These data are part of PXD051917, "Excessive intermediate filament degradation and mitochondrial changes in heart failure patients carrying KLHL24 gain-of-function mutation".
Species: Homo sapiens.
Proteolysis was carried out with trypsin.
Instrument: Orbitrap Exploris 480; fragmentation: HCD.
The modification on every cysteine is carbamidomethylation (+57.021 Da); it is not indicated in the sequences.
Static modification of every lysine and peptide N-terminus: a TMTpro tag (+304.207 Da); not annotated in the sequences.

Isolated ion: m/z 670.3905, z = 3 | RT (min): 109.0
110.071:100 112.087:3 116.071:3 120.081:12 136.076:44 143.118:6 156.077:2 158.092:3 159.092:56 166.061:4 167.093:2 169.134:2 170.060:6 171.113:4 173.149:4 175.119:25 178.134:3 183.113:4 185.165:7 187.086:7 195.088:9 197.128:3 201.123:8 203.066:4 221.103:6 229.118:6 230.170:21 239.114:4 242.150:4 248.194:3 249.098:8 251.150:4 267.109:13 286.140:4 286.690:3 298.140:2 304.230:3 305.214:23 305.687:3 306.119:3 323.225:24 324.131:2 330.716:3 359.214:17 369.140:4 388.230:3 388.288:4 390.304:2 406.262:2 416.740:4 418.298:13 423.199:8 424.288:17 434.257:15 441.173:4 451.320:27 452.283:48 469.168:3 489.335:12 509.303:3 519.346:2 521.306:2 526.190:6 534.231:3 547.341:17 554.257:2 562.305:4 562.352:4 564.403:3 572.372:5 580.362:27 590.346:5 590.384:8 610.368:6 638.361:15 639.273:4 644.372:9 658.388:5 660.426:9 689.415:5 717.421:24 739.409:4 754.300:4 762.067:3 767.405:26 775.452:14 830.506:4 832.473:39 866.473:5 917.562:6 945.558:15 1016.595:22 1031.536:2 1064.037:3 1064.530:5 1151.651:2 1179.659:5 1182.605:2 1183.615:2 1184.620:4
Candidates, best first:
- EILDGLAYIHEK [99%]
Modified residues: only the fixed ones
Chemical formula: C80[13C]14H151N17[15N]4O26
Mass error: +0.3 ppm
Matched intensity: 43%
Bond coverage: 11 of 11
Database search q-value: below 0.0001
Precursor neutral mass: 2008.150 Da
Residues whose order the peaks leave open: none
Annotated peaks: {"110.071": "immonium H", "136.076": "immonium Y", "242.150": "internal-GLA", "286.140": "internal-LDG", "305.214": "tag ion", "359.214": "y3^2", "406.262": "a1", "434.257": "b1", "451.320": "y1", "519.346": "a2", "547.341": "b2", "562.352": "y2-H2O", "580.362": "y2", "660.426": "b3", "717.421": "y3", "775.452": "b4", "830.506": "y4", "832.473": "b5", "917.562": "a6", "945.558": "b6", "1016.595": "b7", "1179.659": "b8"}